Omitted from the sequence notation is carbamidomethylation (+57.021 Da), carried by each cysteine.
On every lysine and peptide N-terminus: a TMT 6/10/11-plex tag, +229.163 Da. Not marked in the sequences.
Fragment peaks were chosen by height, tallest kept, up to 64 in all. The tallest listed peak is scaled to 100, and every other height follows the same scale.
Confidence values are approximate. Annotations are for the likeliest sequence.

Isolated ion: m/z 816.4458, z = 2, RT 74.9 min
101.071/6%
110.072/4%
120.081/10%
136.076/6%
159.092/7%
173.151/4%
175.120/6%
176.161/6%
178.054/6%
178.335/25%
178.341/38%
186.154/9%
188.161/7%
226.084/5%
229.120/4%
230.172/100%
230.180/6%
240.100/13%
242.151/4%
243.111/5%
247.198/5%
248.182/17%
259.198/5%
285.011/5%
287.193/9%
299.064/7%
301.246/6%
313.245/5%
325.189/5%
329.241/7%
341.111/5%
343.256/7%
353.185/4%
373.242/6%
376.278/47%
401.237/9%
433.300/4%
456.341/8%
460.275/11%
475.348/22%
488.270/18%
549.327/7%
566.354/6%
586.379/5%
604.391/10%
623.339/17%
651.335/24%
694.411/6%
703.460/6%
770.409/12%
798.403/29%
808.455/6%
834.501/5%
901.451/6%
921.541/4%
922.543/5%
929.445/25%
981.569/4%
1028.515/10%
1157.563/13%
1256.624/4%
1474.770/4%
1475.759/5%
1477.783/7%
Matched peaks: whole tag 230.172 | y1 376.278 | b5 798.403 | b6 929.445 | b4 651.335 | y2 475.348 | b3 488.270 | a4 623.339 | b8 1157.563 | a5 770.409 | a3 460.275 | y3 604.391 | b7 1028.515 | imm(F) 120.081 | b2 401.237 | b1 287.193 | imm(Y) 136.076 | a2 373.242 | a6 901.451 | y4 703.460 | y3-H2O 586.379 | a1 259.198 | y5 834.501 | b9 1256.624 | y6 981.569
Proposed sequence: GNSYFMVEVK [very strong]
Mods: only the fixed ones
Molecular formula: C69[13C]8H120N14[15N]2O20S
Calculated mass: 1630.8795 Da
Precursor mass error: -1.5 ppm
Explained intensity: 59%
From protein: Beta-Ala-His dipeptidase (CNDP1, Q96KN2)
Organism: Homo sapiens
Measured neutral mass: 1630.877 Da
Order taken from the database: none

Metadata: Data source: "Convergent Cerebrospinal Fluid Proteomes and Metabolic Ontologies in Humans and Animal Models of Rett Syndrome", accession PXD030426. Organisms in this study: Homo sapiens and Rattus norvegicus. The proteins underwent trypsin digestion. Peptides were fragmented with HCD and the spectra were recorded on Orbitrap Fusion Lumos.